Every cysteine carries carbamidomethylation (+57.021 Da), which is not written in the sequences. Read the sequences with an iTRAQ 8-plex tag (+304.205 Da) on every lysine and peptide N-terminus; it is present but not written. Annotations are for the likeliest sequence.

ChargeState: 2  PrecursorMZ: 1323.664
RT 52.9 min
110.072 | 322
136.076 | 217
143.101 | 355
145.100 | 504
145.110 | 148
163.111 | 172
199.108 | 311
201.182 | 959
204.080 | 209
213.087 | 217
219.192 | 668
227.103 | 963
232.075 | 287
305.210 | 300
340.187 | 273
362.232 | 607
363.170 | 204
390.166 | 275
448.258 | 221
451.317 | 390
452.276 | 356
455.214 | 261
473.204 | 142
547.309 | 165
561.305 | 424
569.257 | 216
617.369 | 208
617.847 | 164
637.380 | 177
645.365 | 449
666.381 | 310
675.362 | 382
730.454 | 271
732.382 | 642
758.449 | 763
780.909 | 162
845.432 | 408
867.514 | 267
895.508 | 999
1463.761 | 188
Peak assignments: imm Y at 136.076; cleaved tag at 305.210; y1 at 451.317; b1 at 452.276; y3 at 637.380; b3 at 666.381
ID: FVDGGEAGTFDYAFIDADK, 60%
Observed mass: 2645.313 Da

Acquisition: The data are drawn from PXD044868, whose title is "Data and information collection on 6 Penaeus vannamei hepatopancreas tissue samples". This one is from Penaeus vannamei. Conditions of this sample: material: hepatopancreas; treatment: white spot syndrome virus infection; time: 12 h post infection. Protease: trypsin. What were the spectra measured on? Q Exactive HF.